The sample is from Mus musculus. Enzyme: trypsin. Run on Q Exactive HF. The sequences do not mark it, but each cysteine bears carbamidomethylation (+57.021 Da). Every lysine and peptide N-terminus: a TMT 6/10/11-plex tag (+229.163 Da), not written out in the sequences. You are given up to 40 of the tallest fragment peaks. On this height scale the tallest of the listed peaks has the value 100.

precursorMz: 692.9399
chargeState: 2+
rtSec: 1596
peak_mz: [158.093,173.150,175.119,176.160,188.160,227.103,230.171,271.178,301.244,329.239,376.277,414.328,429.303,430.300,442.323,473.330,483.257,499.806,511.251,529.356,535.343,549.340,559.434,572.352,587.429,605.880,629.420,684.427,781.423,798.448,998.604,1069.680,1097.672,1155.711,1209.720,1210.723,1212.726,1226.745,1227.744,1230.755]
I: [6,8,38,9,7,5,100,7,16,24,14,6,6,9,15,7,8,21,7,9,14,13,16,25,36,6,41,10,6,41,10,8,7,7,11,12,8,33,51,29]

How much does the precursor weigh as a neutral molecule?
1383.865 Da, the result of (m/z minus 1.00728) times 2.

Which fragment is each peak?
175.119 y1, 572.352 y6, 798.448 y8, 587.429 b1, 998.604 b6, 499.806 b6^2, 1097.672 b7, 549.340 b7^2, 605.880 b8^2, 158.093 y1-17, 271.178 y2-17, 781.423 y8-17, 559.434 a1, 1069.680 a7, 684.427 p-17^2, 511.251 internal PEAGGV, 230.171 tag ion

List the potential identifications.
KPEAGGVIR (99%)

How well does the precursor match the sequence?
theoretical_mz=692.9375; error=+3.5 ppm.

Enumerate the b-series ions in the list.
b1, b6, b7 and b8.